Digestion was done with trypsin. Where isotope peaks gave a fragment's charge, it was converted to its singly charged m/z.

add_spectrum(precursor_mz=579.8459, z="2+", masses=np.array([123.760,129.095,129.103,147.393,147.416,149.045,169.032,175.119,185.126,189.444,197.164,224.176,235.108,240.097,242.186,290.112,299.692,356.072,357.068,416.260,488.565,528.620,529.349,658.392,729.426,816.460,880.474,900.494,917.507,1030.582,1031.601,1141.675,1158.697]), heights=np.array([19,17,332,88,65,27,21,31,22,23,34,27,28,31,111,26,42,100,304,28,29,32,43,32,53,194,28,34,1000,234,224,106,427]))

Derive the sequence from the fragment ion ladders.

The precursor has m/z 579.8459 and charge 2+, which gives a neutral mass of 1157.677 Da.

The y ions, taken from the C-terminus, build up from water plus a proton (19.018):
y1 175.119: +156.101 = R
y3 416.260: +241.141 = a gap that may be L/I + Q (this step gives no order)
y4 529.349: +113.089 = L/I
y5 658.392: +129.043 = E
y6 729.426: +71.034 = A
y7 816.460: +87.034 = S
y8 917.507: +101.047 = T
y9 1030.582: +113.075 = L/I
Gap from the last y ion to MH+: 128.10 = K

Putting the steps together: KLTSAEL(241.141 Da)R. This is not a full sequence. L stands for leucine or isoleucine, which have the same mass.

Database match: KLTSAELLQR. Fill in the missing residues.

- LQ: calculated 241.143, observed 241.141
The peptide's calculated mass is 1157.677 Da.

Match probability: 99%
Fragment ions: 175.119 (y1 +R), 416.260 (y3 +LQ), 529.349 (y4 +L), 658.392 (y5 +E), 729.426 (y6 +A), 816.460 (y7 +S), 917.507 (y8 +T), 1030.582 (y9 +L), 242.186 (b2 +KL), 900.494 (y8-NH3), 224.176 (b2-H2O)